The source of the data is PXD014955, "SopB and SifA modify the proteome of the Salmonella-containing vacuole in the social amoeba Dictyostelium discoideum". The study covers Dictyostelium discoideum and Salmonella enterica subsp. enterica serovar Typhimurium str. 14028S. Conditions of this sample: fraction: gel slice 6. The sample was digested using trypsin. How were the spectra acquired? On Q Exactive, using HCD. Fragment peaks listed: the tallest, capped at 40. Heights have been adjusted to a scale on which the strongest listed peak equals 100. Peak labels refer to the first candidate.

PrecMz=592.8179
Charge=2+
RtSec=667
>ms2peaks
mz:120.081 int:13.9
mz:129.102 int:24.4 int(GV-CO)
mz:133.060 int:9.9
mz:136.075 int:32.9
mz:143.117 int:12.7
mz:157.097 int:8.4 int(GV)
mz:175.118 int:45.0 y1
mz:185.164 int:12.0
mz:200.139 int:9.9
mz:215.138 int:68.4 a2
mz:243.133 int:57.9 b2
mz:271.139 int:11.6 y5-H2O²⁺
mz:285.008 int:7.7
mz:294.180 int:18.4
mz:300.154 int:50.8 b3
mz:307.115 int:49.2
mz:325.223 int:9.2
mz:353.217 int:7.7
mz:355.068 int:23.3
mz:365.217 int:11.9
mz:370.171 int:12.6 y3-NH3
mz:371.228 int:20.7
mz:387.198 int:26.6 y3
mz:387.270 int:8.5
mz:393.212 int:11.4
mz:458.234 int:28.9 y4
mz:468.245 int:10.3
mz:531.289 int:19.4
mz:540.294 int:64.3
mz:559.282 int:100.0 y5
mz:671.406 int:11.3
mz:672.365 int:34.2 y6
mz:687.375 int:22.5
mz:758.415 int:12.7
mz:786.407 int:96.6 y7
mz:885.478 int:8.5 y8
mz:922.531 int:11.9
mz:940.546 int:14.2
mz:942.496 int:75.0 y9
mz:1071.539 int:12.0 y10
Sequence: LEGVNITAPDR (0.99)
Formula: C50H85N15O18
Theoretical neutral mass: 1183.6197 Da
Error: +1.3 ppm
Explained intensity: 61%
Backbone bonds with an ion: 9 of 10
From protein: NADH-ubiquinone oxidoreductase 49 kDa subunit (nad7, Q23883)
Position in protein: 301-311
Taxon: Dictyostelium discoideum
Precursor neutral mass: 1183.621 Da
Stretches of unproven order: P9-D10